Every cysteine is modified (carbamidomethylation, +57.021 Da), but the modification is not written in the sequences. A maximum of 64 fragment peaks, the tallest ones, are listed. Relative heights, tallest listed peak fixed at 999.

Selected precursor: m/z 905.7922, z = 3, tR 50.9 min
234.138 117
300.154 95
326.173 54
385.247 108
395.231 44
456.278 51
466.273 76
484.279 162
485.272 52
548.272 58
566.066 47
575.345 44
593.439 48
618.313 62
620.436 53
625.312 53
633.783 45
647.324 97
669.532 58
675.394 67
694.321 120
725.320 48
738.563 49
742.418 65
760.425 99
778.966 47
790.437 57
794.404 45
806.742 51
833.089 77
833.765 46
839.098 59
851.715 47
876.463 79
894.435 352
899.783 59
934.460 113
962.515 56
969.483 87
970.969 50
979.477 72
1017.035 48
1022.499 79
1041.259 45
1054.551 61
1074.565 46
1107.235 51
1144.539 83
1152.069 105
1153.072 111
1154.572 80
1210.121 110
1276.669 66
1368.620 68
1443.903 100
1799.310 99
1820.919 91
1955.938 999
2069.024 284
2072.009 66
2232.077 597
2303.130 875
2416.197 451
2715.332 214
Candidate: EAVIAYLPQHLLTEDGATVMEEASK [0.90]
Modified residues: none
Molecular formula: C119H191N29O41S
Calculated mass: 2714.3473 Da
Precursor error: +2.8 ppm
Intensity explained: 60%
Bonds covered: 10 of 24
Protein match: Probable ATP-binding protein YbiT (SAMN05444388_10387, A0A1M7DXQ5)
Location: 63-87
Species: Flavobacterium johnsoniae
Residues the ladder does not order: E1-A2, P8-T13, E14-D15, G16-A17, T18-V19, M20-K25
Peak labels:
| m/z | ion |
|---|---|
| 694.321 | y(6) |
| 894.435 | y(8) |
| 1022.499 | y(10) |
| 633.783 | y(12)^2+ |
| 1955.938 | y(18) |
| 2069.024 | y(19) |
| 2232.077 | y(20) |
| 2303.130 | y(21) |
| 1152.069 | y(21)^2+ |
| 2416.197 | y(22) |
| 839.098 | y(23)^3+ |
| 300.154 | b(3) |
| 484.279 | b(5) |
| 760.425 | b(7) |
| 969.483 | y(18)-H2O^2+ |
| 395.231 | b(4)-H2O |
| 466.273 | b(5)-H2O |
| 742.418 | b(7)-H2O |
| 899.783 | precursor-H2O^3+ |

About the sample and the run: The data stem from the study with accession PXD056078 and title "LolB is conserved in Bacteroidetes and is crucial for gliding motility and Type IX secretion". organism=Flavobacterium johnsoniae. Peptides were generated by digestion with trypsin. Analysis was carried out on timsTOF Pro.